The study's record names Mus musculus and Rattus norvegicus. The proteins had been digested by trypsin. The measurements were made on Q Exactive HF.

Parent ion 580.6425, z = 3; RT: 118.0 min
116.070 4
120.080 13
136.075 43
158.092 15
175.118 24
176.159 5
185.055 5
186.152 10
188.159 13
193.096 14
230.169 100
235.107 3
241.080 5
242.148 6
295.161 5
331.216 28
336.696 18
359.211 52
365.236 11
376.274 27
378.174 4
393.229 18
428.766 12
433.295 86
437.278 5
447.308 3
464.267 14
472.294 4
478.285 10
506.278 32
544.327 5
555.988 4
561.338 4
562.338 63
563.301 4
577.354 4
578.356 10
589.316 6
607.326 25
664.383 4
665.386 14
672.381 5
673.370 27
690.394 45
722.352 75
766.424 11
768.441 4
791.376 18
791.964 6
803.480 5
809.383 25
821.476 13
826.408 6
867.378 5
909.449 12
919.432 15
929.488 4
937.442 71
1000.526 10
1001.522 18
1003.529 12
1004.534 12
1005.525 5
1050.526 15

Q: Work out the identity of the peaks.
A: [(120.08, "immonium F"), (230.17, "cleaved tag"), (242.15, "internal QL"), (331.22, "a1"), (336.70, "y4-H2O++"), (359.21, "b1"), (376.27, "y1"), (433.30, "y2"), (478.29, "a2"), (506.28, "b2"), (544.33, "y3-H2O"), (562.34, "y3"), (589.32, "b3-H2O"), (607.33, "b3"), (672.38, "y4-H2O"), (673.37, "y4-NH3"), (690.39, "y4"), (722.35, "b4"), (791.38, "b5-H2O"), (803.48, "y5"), (809.38, "b5"), (909.45, "a6"), (919.43, "b6-H2O"), (937.44, "b6"), (1050.53, "b7")]

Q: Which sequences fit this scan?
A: [TMT6plex]-EFTDSQLQEGK[TMT6plex]
Conf.: very strong
Other possibilities: none in contention

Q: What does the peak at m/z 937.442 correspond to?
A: m/z 937.442 is due to b6, that is, the first 6 residues (EFTDSQ), charge 1+.

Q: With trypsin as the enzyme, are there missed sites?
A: The peptide contains none.